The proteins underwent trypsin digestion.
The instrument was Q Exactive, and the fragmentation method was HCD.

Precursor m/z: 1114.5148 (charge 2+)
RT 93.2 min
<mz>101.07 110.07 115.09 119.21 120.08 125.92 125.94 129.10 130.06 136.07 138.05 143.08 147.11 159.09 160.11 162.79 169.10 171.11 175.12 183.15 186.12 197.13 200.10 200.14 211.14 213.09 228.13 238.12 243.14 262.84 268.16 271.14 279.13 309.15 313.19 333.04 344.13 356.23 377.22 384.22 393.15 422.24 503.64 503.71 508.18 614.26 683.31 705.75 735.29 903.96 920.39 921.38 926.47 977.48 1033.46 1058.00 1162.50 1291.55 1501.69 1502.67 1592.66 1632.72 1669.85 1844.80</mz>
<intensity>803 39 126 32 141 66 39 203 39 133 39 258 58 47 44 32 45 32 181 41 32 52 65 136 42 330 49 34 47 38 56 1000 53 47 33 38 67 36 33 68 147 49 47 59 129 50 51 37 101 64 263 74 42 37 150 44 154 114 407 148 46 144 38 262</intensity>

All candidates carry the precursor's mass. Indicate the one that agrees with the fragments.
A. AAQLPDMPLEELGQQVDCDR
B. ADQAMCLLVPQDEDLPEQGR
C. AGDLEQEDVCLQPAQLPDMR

A, sequence AAQLPDMPLEELGQQVDCDR. b and y ions matched: 13 for A, 1 for B and 1 for C.

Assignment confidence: very high
Peak identities: [(101.07, "Q immonium"), (115.09, "a2"), (143.08, "b2"), (171.11, "int. LG"), (175.12, "y1"), (183.15, "int. LP-CO"), (200.10, "int. AQ"), (200.14, "int. QV-CO"), (211.14, "int. LP"), (213.09, "int. PD"), (228.13, "int. QV"), (243.14, "a3"), (271.14, "b3"), (344.13, "int. PDM"), (356.23, "a4"), (384.22, "b4"), (393.15, "y3"), (508.18, "y4"), (920.39, "y8"), (1033.46, "y9"), (1162.50, "y10"), (1291.55, "y11"), (1501.69, "y13"), (1632.72, "y14"), (1844.80, "y16")]